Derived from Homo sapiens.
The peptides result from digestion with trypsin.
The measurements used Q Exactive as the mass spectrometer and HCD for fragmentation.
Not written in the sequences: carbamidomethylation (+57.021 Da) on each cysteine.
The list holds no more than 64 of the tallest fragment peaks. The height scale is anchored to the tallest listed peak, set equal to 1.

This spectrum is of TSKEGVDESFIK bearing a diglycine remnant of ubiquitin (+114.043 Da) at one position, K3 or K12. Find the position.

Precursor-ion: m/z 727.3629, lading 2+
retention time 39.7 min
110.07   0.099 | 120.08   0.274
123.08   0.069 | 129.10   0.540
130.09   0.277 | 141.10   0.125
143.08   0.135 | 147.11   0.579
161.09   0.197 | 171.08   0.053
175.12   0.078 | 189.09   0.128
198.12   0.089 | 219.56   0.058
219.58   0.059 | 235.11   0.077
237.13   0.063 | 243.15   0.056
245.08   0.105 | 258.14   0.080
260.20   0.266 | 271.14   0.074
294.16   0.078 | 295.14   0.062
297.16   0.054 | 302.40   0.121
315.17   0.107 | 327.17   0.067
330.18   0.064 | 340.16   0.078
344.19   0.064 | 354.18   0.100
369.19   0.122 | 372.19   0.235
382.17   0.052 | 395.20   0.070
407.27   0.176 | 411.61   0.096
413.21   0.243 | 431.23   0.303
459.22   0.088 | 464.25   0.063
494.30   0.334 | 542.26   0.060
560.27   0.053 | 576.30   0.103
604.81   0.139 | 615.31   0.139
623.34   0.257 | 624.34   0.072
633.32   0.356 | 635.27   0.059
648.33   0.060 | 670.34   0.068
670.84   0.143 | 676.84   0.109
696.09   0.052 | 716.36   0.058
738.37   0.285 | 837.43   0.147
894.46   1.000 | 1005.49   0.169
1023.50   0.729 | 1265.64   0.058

So it is K3: TSK(+114.04)EGVDESFIK. On the basis of y1 at 147.11, y8 at 894.46 and y9 at 1023.50, the site that fits is K3, not K12.

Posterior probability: 99%
Fragment annotation: immonium F = 120.08, y1-H2O = 129.10, y1-NH3 = 130.09, y1 = 147.11, a2 = 161.09, b2-H2O = 171.08, b2 = 189.09, internal SF = 235.11, internal DE = 245.08, y2 = 260.20, internal SK(+114.04) = 330.18, internal K(+114.04)E-CO = 344.19, internal K(+114.04)E-H2O = 354.18, internal K(+114.04)E = 372.19, y3 = 407.27, b3-H2O = 413.21, b3 = 431.23, internal SK(+114.04)E = 459.22, y4 = 494.30, b4-H2O = 542.26, b4 = 560.27, y5 = 623.34, y10 2+ = 633.32, y11 2+ = 676.84, b6 = 716.36, y6 = 738.37, y7 = 837.43, y8 = 894.46, y9-H2O = 1005.49, y9 = 1023.50, y10 = 1265.64